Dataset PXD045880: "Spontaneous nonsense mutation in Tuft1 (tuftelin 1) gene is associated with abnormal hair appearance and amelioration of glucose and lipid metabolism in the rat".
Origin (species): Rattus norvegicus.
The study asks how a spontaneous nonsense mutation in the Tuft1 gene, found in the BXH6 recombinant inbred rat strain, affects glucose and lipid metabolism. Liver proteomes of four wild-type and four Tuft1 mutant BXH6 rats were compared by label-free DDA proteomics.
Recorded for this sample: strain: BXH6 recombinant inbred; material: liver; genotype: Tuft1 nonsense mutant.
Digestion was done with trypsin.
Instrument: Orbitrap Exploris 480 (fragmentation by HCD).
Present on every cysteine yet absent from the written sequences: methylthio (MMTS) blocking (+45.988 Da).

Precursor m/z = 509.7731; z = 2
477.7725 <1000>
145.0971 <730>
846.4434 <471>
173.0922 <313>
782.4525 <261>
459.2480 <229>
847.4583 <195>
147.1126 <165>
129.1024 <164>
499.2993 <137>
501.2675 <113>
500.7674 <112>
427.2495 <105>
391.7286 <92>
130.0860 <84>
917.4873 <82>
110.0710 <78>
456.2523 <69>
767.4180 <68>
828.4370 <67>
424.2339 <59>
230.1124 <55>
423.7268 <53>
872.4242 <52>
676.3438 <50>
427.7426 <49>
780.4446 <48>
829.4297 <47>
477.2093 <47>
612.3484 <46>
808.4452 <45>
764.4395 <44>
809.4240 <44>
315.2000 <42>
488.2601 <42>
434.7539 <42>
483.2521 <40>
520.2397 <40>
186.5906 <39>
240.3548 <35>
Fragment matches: 147.1126 = y1 +K, 520.2397 = y4 +PM[Oxidation]E, 676.3438 = y5 +R, 846.4434 = y7 +GL, 423.7268 = y7++, 917.4873 = y8 +A, 459.2480 = y8++, 173.0922 = b2 +TA, 230.1124 = b3 +G, 499.2993 = b5 +LR, 872.4242 = b8 +PM[Oxidation]E, 129.1024 = y1-H2O, 130.0860 = y1-NH3, 612.3484 = y5-CH4SO, 782.4525 = y7-CH4SO, 828.4370 = y7-H2O, 829.4297 = y7-NH3, 391.7286 = y7-CH4SO++, 427.2495 = y8-CH4SO++, 145.0971 = a2, 477.7725 = precursor-CH4SO++, 500.7674 = precursor-H2O++, 501.2675 = precursor-H2O++ 13C
Top candidate: TAGLRPM[Oxidation]EK
Chance of being right: 0.99
Elemental formula: C42H75N13O14S
Calculated monoisotopic mass: 1017.5277 Da
Precursor error: +3.9 ppm
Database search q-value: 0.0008
Species: Rattus norvegicus
Neutral mass: 1017.532 Da
Residues whose order the peaks leave open: P6-E8